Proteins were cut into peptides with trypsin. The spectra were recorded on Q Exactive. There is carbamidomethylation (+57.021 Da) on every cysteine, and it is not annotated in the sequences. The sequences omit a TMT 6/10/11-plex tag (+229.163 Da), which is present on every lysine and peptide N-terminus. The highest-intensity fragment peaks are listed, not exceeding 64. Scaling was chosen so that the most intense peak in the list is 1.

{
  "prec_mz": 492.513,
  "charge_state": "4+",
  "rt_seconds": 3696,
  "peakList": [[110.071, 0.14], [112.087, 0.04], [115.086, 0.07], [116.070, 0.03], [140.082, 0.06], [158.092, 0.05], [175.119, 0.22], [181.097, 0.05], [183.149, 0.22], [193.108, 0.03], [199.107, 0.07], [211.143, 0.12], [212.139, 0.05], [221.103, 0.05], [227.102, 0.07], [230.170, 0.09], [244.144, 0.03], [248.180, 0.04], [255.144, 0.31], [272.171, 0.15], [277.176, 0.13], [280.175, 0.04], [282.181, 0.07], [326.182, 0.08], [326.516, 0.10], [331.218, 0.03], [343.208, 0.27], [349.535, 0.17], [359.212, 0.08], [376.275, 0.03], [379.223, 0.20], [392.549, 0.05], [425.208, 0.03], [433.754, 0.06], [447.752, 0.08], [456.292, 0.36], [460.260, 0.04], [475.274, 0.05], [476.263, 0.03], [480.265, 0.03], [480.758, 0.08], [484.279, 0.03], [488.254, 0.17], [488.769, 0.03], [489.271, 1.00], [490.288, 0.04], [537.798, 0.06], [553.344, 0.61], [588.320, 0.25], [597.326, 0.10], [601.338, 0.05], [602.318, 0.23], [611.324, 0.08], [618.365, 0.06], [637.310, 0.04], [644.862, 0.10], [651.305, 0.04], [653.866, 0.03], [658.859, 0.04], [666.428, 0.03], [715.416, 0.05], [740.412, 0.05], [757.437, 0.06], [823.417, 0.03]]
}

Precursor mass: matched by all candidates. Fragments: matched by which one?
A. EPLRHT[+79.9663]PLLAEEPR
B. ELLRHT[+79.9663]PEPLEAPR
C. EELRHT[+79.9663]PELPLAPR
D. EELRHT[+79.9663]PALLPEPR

(C)

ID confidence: 99%
Fragment annotation: 175.119 is y1, 272.171 is y2, 343.208 is y3, 456.292 is y4, 553.344 is y5, 277.176 is y5^2, 666.428 is y6, 359.212 is b1, 488.254 is b2, 601.338 is b3, 757.437 is b4, 379.223 is b4^2, 447.752 is b5^2, 651.305 is b8^2, 158.092 is y1-NH3, 255.144 is y2-NH3, 326.182 is y3-NH3, 740.412 is b4-NH3, 489.271 is b6-H3PO4^2, 537.798 is b7-H3PO4^2, 602.318 is b8-H3PO4^2, 658.859 is b9-H3PO4^2, 331.218 is a1, 460.260 is a2, 183.149 is internal LP-CO, 199.107 is internal PE-CO, 211.143 is internal LP, 227.102 is internal PE, 282.181 is internal PLA, 110.071 is H immonium, 112.087 is R-NH3 immonium, 230.170 is cleaved tag